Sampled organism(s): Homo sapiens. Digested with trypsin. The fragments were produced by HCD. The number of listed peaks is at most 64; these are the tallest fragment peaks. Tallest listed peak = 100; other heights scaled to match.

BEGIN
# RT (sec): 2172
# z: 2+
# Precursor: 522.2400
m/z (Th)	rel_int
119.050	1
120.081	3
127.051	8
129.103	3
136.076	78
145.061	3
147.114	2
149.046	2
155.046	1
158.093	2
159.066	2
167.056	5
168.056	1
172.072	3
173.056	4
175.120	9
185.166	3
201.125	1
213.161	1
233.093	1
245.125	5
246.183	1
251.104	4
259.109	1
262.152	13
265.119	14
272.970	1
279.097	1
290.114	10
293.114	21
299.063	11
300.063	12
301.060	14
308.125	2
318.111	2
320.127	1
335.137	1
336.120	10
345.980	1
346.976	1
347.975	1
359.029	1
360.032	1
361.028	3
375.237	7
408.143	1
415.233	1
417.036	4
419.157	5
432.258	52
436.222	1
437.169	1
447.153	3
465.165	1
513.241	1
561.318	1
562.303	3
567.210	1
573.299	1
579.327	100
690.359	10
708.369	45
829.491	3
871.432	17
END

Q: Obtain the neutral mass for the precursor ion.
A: 1042.465 Da = 2 × (m/z − 1.00728).

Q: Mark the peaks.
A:
175.120,y1
262.152,y2
375.237,y3
432.258,y4
579.327,y5
708.369,y6
871.432,y7
436.222,y7^2+
173.056,b2
336.120,b3
465.165,b4
158.093,y1-17
245.125,y2-17
415.233,y4-17
561.318,y5-18
562.303,y5-17
690.359,y6-18
155.046,b2-18
318.111,b3-18
447.153,b4-18
145.061,a2
308.125,a3
437.169,a4
513.241,parent-18^2+
201.125,IS internal
251.104,N[Deamidated]Y-28 internal
265.119,YE-28 internal
279.097,N[Deamidated]Y internal
293.114,YE internal
408.143,N[Deamidated]YE internal
120.081,imm F
136.076,imm Y

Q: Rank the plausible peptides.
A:
1. GN[Deamidated]YEFGISR - 0.90

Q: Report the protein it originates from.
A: Intraflagellar transport protein 70A (IFT70A, Q86WT1), residues 558 to 566.

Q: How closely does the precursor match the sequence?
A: Expected m/z 522.2433; deviation -6.2 ppm.